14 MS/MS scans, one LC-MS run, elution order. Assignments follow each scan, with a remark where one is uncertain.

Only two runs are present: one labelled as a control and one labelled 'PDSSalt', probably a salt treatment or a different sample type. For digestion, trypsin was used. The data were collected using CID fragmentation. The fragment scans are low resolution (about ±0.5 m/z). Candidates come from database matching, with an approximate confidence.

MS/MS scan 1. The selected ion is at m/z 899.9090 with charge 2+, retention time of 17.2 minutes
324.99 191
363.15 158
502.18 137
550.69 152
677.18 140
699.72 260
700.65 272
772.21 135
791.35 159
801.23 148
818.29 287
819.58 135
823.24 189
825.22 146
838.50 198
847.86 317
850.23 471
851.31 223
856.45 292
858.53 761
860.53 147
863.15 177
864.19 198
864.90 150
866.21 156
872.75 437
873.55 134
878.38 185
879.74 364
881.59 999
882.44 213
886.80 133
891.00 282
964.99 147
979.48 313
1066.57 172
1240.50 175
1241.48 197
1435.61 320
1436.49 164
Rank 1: ASAQAESSSTSNTAAASEK selected as M+1
Probability: 90%
PTMs: none
Theoretical neutral mass: 1796.8024 Da
Order not fixed by the main ion series: S2-E6, N12-A16, S17-K19
Fragment annotation:
363.15: y3+
791.35: y8+
801.23: b9-H2O+
864.19: y18++
878.38: y9+
979.48: y10+
1066.57: y11+
1240.50: y13+
1435.61: b16+
1436.49: b16+ iso1

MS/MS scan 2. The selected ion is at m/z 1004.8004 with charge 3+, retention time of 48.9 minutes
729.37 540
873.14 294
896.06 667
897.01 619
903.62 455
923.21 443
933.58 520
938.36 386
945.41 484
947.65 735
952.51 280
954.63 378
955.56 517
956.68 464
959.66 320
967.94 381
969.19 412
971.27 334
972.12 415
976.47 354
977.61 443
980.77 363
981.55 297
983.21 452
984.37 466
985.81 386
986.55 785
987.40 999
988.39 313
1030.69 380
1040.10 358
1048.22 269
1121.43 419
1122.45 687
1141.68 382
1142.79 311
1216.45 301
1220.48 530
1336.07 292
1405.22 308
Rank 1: VAAVC[Carbamidomethyl]NDASVSHSSNQYVSTGM[Oxidation]PTEAALK selected as M+2
Probability: 80%
Fragment annotation:
729.37: y7+
896.06: b17++
933.58: y9+
945.41: b18++
947.65: y27+++
969.19: y18++
971.27: y28+++
987.40: b10+
988.39: b10+ iso1
1121.43: y11+
1220.48: y12+
1336.07: y25++

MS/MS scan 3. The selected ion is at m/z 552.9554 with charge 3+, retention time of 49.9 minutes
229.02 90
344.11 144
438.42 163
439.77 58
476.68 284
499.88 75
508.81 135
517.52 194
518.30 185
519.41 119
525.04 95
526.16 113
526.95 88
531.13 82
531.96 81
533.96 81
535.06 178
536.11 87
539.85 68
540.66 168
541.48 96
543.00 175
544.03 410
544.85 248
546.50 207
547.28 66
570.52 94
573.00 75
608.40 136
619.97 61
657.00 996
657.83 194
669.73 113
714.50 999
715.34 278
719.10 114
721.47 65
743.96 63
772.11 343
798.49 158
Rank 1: LDDPAQELAFGRPAR selected as M+1
Probability: 99%
PTMs: none
Theoretical neutral mass: 1654.8427 Da
Order not fixed by the main ion series: E7-R15
Fragment annotation:
229.02: b2+
344.11: b3+
438.42: y12+++
499.88: y9-H2O++
508.81: y9++
570.52: b11-H2O++
573.00: y10++
608.40: y11++
657.00: y12++
714.50: y13++
772.11: y14++

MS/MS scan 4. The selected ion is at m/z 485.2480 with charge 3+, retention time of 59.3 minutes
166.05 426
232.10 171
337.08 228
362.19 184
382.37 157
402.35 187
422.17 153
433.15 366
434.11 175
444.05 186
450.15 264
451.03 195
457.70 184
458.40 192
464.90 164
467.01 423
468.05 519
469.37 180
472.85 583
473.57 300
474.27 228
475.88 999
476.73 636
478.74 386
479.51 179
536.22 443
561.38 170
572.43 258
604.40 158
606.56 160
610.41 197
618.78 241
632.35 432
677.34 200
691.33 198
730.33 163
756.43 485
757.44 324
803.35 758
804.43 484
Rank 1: ATGAVC[Carbamidomethyl]AVIGSFSGR selected as M+1
Probability: 40%
Fragment annotation:
232.10: y2+
362.19: y7++
422.17: b9++
610.41: y6+
691.33: y14++
730.33: b8+

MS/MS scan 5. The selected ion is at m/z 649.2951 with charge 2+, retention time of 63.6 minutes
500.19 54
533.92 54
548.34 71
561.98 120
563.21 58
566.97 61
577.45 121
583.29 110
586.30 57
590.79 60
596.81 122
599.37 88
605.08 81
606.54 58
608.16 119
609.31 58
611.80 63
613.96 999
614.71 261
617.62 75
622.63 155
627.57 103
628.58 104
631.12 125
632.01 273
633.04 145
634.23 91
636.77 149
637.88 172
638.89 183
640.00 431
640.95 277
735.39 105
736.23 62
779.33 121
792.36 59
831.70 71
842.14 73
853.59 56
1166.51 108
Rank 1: VYLGEC[Carbamidomethyl]NVDDL selected as M+1
Probability: 30%
Next best: ASAGEM[Oxidation]TGASMLR (confidence 10%)
Another sequence also explains some of the peaks.
Fragment annotation for the first candidate:
640.00: precursor-H2O++
735.39: y6+
736.23: y6+ iso1

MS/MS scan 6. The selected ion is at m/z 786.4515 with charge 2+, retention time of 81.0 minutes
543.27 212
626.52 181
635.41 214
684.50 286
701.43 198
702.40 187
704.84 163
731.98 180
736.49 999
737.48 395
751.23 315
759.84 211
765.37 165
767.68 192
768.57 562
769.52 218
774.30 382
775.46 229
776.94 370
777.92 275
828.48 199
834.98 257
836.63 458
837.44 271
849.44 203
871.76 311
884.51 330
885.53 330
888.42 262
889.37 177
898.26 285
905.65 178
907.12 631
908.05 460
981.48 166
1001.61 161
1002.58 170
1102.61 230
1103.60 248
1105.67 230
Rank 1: ILEITLDDLVIGEK selected as M+1
Probability: 60%
Fragment annotation:
776.94: precursor-H2O++
888.42: y8+
889.37: y8+ iso1
1001.61: y9+
1102.61: y10+

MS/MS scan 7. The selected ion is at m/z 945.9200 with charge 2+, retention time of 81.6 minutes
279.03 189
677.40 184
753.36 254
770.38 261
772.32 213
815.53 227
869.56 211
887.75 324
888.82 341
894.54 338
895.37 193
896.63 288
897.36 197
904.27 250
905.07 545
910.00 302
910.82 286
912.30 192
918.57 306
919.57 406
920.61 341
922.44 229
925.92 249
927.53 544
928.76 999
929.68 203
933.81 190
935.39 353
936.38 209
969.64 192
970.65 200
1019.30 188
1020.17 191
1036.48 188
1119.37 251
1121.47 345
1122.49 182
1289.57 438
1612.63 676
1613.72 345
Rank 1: NLMENPAWYTQYTPY
Probability: 70%
Next best: NIMENPAWYTQYTPY (confidence 15%)
The I/L forms fit the peaks equally well.
Fragment annotation for the first candidate:
279.03: y2+
753.36: b7-NH3+
770.38: b7+
772.32: y6+
935.39: y7+
936.38: y7+ iso1
1119.37: b9+
1121.47: y8+
1122.49: y8+ iso1
1289.57: y10+
1612.63: b13+
1613.72: b13+ iso1

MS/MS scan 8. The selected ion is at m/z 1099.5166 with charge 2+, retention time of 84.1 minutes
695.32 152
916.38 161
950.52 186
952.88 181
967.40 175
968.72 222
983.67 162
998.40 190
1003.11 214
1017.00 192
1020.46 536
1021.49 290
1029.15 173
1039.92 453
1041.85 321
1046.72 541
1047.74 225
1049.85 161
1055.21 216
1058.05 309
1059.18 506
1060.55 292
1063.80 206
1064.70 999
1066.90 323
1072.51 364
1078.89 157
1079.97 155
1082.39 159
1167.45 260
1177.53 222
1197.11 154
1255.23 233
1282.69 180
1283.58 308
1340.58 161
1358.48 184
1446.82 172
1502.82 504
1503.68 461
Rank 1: GDYFLVGYDFPSYIDAQAR selected as M+1
Probability: 60%
Fragment annotation:
695.32: b6+
1020.46: y9+
1021.49: y9+ iso1
1167.45: y10+
1177.53: b10+
1282.69: y11+
1502.82: y13+
1503.68: y13+ iso1

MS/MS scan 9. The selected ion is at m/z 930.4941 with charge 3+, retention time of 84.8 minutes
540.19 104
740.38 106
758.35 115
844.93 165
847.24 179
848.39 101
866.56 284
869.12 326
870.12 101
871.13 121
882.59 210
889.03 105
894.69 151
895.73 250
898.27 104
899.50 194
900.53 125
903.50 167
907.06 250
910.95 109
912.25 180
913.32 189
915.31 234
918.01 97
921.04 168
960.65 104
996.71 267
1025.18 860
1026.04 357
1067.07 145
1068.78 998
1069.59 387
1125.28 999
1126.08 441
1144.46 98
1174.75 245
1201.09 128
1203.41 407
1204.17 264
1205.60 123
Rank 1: AIAGAGVLSGYDQLQILFFGKKYGSGGA selected as M+1
Probability: 90%
PTMs: none
Theoretical neutral mass: 2787.4596 Da
Order not fixed by the main ion series: A1-I2, A3-G6, D12-A28
Fragment annotation:
540.19: b7+
740.38: b9+
869.12: y26+++
915.31: y17++
960.65: b11+
996.71: y18++
1025.18: y19++
1068.78: y20++
1125.28: y21++
1174.75: y22++
1203.41: y23++ or b13+

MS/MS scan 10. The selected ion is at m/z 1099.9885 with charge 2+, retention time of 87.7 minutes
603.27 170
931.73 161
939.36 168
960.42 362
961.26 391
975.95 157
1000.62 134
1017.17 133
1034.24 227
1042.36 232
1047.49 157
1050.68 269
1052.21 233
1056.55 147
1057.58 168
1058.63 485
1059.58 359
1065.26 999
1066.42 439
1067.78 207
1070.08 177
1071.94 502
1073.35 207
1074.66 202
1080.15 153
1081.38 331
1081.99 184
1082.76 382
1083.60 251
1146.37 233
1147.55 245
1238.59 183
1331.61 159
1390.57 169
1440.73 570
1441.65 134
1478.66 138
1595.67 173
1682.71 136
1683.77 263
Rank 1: DYGQEGAFALWDELSPEDR selected as M+1
Probability: 85%
PTMs: none
Theoretical neutral mass: 2196.9600 Da
Order not fixed by the main ion series: D1-A9, D12-L14, P16-R19
Fragment annotation:
603.27: y5+
939.36: b9+
960.42: y8+
1052.21: b10+
1146.37: y9+
1238.59: b11+
1595.67: b14+
1682.71: b15+

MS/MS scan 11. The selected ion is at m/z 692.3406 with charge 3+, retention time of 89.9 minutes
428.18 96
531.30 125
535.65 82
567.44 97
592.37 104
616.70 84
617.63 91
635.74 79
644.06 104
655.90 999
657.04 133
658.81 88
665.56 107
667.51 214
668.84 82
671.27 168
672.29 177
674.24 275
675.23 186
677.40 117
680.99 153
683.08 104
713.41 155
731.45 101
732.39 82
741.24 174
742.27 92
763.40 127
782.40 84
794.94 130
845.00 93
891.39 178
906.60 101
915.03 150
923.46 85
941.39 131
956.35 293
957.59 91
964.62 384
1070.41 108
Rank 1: FDYSDITVELC[Carbamidomethyl]TVDGLVK selected as M+1
Probability: 90%
PTMs: carbamidomethylation on C11
Theoretical neutral mass: 2072.9976 Da
Order not fixed by the main ion series: F1-D2, Y3-I6, T12-V13, D14-L16
Fragment annotation:
531.30: y5+
535.65: b9++
567.44: y10++
592.37: b10++
616.70: y11++
667.51: y12++
672.29: b11++
713.41: y7-H2O+
731.45: y7+
741.24: b6+
742.27: b6+ iso1
763.40: b13-H2O++
891.39: y8+
906.60: y16++
915.03: b16++
941.39: b8+
964.62: b17++
1070.41: b9+

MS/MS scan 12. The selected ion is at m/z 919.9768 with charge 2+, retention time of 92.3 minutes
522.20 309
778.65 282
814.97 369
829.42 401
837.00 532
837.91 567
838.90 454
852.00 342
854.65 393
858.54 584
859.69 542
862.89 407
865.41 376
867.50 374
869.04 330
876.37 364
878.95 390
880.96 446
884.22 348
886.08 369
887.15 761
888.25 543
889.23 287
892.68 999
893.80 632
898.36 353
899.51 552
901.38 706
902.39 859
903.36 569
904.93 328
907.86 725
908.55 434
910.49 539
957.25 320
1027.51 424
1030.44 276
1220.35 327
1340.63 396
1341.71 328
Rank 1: AQNALAEIQEFTSFLR selected as M+1
Probability: 65%
Fragment annotation:
522.20: y4+
884.22: y15++
899.51: y7+
910.49: precursor-H2O++
1027.51: y8+
1340.63: y11+
1341.71: y11+ iso1

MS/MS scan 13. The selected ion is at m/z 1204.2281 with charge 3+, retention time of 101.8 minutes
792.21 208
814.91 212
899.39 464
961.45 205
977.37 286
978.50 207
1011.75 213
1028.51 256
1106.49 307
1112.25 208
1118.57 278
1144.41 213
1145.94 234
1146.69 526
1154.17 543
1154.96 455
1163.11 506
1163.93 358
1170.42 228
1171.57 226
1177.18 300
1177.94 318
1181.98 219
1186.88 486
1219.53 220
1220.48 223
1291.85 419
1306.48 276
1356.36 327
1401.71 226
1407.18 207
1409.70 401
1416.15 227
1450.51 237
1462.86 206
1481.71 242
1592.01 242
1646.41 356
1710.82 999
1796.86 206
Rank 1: SEILQNLTEFQFSC[Carbamidomethyl]VM[Oxidation]YNAVLENAC[Carbamidomethyl]SELGAR selected as M+1
Probability: 90%
PTMs: carbamidomethylation on C14, oxidation on M16 and carbamidomethylation on C25
Theoretical neutral mass: 3608.6586 Da
Order not fixed by the main ion series: S1-T8, F10-Q11, S13-V15, M16-A19, N23-A24, C25-R31
Fragment annotation:
792.21: y7+
899.39: b8+
977.37: y9+
978.50: y9+ iso1
1028.51: b9+
1106.49: y10+
1146.69: b19++
1154.17: y20++
1219.53: y11+
1291.85: y22++
1356.36: y23++
1409.70: b24++
1450.51: b12+
1796.86: b15+

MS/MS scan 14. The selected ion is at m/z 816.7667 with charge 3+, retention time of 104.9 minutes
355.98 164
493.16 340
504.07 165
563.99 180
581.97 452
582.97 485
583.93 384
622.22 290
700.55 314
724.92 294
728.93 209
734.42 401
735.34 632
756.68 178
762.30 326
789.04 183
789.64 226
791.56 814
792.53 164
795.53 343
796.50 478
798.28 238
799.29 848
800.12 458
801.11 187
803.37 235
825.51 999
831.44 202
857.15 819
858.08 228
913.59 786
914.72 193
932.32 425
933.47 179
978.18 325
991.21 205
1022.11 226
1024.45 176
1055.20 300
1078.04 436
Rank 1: IGNDASQFVGPTVLSLLLESMQK selected as M+1
Probability: 60%
Fragment annotation:
493.16: y4+
622.22: y5+
700.55: b14++
735.34: y6+
791.56: b16-H2O++
831.44: y7-NH3+
857.15: b17++
913.59: b18++
932.32: b9+
933.47: b9+ iso1
978.18: b19++
1024.45: y19++
1078.04: b21-H2O++